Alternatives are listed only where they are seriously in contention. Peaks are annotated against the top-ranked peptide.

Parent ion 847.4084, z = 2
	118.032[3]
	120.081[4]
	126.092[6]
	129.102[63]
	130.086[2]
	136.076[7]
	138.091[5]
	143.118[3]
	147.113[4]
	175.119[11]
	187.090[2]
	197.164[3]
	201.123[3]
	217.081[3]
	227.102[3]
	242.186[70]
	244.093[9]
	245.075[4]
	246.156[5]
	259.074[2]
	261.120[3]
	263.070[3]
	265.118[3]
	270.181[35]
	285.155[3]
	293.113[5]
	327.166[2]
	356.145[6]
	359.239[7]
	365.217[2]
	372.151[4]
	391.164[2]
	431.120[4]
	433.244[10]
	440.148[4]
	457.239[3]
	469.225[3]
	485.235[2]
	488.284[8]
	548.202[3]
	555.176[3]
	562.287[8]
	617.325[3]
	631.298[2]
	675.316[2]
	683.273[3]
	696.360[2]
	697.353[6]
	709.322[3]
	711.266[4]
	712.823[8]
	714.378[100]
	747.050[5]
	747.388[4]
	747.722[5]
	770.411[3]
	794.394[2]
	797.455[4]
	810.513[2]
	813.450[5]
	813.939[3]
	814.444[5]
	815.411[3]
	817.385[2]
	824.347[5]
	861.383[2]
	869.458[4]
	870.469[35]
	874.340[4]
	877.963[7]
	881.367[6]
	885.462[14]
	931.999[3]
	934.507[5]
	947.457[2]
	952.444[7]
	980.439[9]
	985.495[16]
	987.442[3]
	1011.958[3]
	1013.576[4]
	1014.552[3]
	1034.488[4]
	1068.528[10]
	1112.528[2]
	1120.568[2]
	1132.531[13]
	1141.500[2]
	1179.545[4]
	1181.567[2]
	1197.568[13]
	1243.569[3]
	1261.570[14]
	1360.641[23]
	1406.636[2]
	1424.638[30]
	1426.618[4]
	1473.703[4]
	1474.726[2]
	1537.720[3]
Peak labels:
175.119,y1 +R
246.156,y2 +A
359.239,y3 +L
488.284,y4 +E
617.325,y5 +E
714.378,y6 +P
813.450,y7 +V
870.469,y8 +G
985.495,y9 +D
1132.531,y10 +M(ox)
1261.570,y11 +E
1424.638,y12 +Y
712.823,y12^2+
1537.720,y13 +L
270.181,b2 +(cam)-VL
433.244,b3 +Y
562.287,b4 +E
709.322,b5 +M(ox)
824.347,b6 +D
881.367,b7 +G
980.439,b8 +V
696.360,y6-18
697.353,y6-17
1068.528,y10-64
1197.568,y11-64
1243.569,y11-18
1360.641,y12-64
1406.636,y12-18
129.102,a1
242.186,a2
952.444,a8
815.411,p-64^2+
227.102,int PE
263.070,int M(ox)D
265.118,int YE-28
293.113,int YE
356.145,int PEE
440.148,int YEM(ox)
555.176,int YEM(ox)D
136.076,imm Y
Candidates:
1) (cam)-VLYEM(ox)DGVPEELAR (85%)
Formula: C73H116N18O26S
Mass error: -0.4 ppm
Matched intensity: 73%
Cleavages seen: 13 of 13
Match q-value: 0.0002
Stretches of unproven order: none

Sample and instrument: Digest: trypsin. The experiment used HCD for fragmentation.